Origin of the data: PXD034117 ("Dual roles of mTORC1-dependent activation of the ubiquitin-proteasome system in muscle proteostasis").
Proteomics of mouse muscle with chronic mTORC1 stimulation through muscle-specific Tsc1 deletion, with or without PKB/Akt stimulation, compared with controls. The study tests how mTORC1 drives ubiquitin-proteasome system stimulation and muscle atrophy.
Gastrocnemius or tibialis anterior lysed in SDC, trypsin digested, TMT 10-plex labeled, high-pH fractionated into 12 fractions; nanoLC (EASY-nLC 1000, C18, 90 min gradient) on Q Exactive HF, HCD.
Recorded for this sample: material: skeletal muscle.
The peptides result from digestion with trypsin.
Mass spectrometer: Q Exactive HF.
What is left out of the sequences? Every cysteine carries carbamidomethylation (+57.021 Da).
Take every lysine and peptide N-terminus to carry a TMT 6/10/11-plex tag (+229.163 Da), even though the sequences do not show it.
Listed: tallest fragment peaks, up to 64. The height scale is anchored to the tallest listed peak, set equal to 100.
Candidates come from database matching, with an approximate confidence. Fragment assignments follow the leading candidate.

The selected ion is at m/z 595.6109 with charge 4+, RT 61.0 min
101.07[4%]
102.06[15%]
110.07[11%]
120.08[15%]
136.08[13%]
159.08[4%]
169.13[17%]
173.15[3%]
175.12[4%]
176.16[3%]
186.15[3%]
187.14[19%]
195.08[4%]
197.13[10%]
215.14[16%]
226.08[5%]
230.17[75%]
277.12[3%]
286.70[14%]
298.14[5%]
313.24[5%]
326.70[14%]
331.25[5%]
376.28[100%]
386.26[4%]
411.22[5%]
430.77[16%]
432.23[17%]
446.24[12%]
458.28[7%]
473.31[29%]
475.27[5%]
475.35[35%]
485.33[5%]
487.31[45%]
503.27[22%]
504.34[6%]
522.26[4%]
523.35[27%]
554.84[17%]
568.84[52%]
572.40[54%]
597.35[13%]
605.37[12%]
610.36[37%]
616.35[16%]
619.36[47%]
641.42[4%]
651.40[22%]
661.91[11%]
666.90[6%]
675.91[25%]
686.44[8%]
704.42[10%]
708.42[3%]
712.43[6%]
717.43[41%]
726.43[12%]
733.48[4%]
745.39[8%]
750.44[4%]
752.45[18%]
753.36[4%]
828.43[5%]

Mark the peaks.
* 376.28 = y1
* 475.35 = y2
* 572.40 = y3
* 286.70 = y3^2+
* 686.44 = y4
* 446.24 = b2
* 430.77 = b4^2+
* 487.31 = b5^2+
* 568.84 = b6^2+
* 619.36 = b7^2+
* 675.91 = b8^2+
* 726.43 = b9^2+
* 610.36 = b7-H2O^2+
* 666.90 = b8-H2O^2+
* 717.43 = b9-H2O^2+
* 169.13 = PV-CO internal
* 187.14 = TL-CO internal
* 197.13 = PV internal
* 215.14 = TL internal
* 102.06 = immonium E
* 136.08 = immonium Y
* 230.17 = intact tag

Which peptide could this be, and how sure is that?
TDKGIYTLTLENPVK
Estimated probability: 0.99

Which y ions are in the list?
y1, y2, y3 and y4.

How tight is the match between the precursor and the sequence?
Error +4.8 ppm vs. calculated m/z 595.6080.

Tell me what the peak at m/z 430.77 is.
The signal at m/z 430.77 is annotated b4^2+: the first 4 residues (TDKG), charge 2+.

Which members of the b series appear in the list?
b2, b4, b5, b6, b7, b8 and b9.